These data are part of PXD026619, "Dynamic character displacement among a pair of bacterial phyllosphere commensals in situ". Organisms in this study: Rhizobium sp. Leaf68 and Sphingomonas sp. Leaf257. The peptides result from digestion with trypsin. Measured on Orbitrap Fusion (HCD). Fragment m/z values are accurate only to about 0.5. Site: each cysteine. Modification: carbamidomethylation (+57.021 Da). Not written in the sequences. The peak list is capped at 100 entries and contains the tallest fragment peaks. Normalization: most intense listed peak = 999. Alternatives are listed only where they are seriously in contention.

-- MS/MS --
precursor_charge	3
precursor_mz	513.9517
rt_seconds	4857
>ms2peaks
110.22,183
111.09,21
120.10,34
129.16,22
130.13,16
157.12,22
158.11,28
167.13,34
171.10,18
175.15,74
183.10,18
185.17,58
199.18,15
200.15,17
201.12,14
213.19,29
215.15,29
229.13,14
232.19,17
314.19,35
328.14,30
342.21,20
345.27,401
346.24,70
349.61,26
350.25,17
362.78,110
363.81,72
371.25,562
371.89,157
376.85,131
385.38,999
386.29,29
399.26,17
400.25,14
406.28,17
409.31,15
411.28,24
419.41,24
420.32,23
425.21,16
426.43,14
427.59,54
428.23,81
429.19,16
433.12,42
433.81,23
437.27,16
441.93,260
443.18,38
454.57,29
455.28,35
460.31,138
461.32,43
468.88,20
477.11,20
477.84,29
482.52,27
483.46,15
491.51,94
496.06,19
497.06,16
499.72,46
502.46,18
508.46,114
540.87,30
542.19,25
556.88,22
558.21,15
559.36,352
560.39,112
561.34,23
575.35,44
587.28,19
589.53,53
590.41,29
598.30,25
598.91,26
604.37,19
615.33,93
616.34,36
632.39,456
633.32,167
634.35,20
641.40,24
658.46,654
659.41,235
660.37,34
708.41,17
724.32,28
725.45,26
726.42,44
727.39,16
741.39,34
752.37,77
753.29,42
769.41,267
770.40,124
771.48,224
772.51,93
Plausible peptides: {"(carb)-RVEFGHIVVDLGR": "likely, 70%"}
Fragment assignments: 175.15 y1+, 345.27 y3+, 460.31 y4+, 559.36 y5+, 658.46 y6+, 771.48 y7+, 556.88 y10++, 371.89 y10+++, 428.23 b3+, 575.35 b4+, 632.39 b5+, 769.41 b6+, 385.38 b6++, 441.93 b7++, 491.51 b8++, 540.87 b9++, 157.12 y1-H2O+, 158.11 y1-NH3+, 411.28 b3-NH3+, 615.33 b5-NH3+, 110.22 imm H, 120.10 imm F, 429.19 b3+ 13C, 461.32 y4+ 13C, 560.39 y5+ 13C, 616.34 b5-NH3+ 13C, 633.32 b5+ 13C, 659.41 y6+ 13C, 770.40 b6+ 13C, 772.51 y7+ 13C